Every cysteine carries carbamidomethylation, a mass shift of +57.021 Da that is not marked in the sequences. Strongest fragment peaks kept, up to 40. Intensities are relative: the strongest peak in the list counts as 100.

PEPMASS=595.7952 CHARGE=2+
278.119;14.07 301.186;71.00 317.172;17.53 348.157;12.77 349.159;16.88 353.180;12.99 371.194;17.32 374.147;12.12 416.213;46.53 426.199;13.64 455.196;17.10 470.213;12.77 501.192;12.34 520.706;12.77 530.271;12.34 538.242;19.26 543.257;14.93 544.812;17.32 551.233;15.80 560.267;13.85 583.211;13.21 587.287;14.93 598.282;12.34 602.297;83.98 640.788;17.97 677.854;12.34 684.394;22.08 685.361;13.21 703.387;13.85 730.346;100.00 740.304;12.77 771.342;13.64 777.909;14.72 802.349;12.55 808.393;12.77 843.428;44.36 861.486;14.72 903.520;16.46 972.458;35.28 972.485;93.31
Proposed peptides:
#1 AFELQWDPGK (confident, 99%)
Modifications: none | Calculated monoisotopic mass: 1189.5768 Da | Residues whose order the peaks leave open: P8-K10
Ion assignments: y3 at 301.186; b3 at 348.157; internal ELQ-H2O at 353.180; internal ELQ at 371.194; y4 at 416.213; internal LQWD at 543.257; y9²⁺ at 560.267; prec-NH3²⁺ at 587.287; y5 at 602.297; y6 at 730.346; y7 at 843.428; y8 at 972.485

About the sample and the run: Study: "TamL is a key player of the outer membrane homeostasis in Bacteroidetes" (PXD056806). Taxonomy: Flavobacterium johnsoniae. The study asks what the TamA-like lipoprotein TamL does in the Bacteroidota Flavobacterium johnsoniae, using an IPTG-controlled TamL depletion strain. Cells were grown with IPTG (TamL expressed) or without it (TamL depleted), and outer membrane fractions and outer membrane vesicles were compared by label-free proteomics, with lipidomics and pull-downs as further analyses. Sample conditions: medium: CYE medium. The digest was prepared with trypsin. The data come from timsTOF Pro.